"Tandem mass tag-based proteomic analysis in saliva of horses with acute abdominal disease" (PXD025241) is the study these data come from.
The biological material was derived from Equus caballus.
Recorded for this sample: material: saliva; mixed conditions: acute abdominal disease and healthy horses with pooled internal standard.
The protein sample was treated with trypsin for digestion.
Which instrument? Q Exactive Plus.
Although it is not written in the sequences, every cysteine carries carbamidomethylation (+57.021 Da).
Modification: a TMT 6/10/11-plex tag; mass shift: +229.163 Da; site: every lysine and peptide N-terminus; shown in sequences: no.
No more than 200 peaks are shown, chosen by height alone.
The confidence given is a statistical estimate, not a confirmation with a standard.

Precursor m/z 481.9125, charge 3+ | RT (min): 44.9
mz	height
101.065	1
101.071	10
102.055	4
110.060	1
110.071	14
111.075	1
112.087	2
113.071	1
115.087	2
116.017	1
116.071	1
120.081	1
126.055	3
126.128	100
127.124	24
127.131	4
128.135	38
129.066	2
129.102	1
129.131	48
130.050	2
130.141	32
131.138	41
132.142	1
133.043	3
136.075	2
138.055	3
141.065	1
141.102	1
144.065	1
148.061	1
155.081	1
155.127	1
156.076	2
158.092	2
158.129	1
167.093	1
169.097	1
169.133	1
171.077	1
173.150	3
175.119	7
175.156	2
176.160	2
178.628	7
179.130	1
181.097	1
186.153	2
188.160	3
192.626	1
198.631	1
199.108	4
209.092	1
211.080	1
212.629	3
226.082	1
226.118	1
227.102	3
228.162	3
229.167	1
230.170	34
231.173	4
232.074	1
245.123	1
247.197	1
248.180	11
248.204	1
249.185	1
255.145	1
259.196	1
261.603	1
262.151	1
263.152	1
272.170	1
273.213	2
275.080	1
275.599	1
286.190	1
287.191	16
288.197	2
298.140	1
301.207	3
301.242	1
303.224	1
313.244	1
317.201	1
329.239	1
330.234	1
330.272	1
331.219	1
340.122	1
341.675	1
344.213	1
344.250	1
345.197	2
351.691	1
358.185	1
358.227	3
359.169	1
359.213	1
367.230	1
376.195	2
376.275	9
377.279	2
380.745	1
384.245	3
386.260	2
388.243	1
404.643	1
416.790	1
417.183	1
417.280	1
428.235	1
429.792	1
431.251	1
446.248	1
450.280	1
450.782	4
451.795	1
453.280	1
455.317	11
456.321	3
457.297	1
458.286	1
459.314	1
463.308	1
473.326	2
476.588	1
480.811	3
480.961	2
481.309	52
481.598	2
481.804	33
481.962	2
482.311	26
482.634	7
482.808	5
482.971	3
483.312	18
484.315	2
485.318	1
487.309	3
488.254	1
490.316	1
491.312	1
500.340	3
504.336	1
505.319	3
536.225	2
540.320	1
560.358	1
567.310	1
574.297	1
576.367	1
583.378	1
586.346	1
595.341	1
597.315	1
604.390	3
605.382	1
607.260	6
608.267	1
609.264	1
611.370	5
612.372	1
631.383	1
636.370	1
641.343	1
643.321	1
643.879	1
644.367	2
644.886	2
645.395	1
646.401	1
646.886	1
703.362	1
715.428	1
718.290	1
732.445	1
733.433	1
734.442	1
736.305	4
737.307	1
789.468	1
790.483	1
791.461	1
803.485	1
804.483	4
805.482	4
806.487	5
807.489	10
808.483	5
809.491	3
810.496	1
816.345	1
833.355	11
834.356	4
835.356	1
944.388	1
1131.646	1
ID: GPVQPEACNSR [near certain]
Theoretical neutral mass: 1442.7139 Da | Mass error: +1.2 ppm | Share of listed intensity explained: 53% | Bond coverage: 9 of 10 | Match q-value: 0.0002 | From protein: Mucin 5AC, oligomeric mucus/gel-forming (A0A9L0SP35) | Protein's organism: Equus caballus | Measured neutral mass: 1442.716 Da | Peptide ends: one end was not made by the enzyme
Labelled peaks:
101.071,imm(Q)
102.055,imm(E)
112.087,imm(R-NH3)
126.128,tag reporter
127.124,tag reporter
127.131,tag reporter
128.135,tag reporter
129.131,tag reporter
130.141,tag reporter
131.138,tag reporter
132.142,tag reporter iso1
133.043,imm(C(cam))
158.092,y1-NH3
175.119,y1
230.170,tag ion
231.173,tag ion iso1
245.123,y2-NH3
259.196,a1
262.151,y2
287.191,b1
288.197,b1 iso1
298.140,internal PEA
358.185,y3-H2O
359.169,y3-NH3
376.195,y3
384.245,b2
417.183,y7++
455.317,a3
456.321,a3 iso1
536.225,y4
583.378,a4
607.260,y5
608.267,y5 iso1
609.264,y5 iso2
611.370,b4
612.372,b4 iso1
718.290,y6-H2O
736.305,y6
737.307,y6 iso1
833.355,y7
834.356,y7 iso1
835.356,y7 iso2
944.388,y8-NH3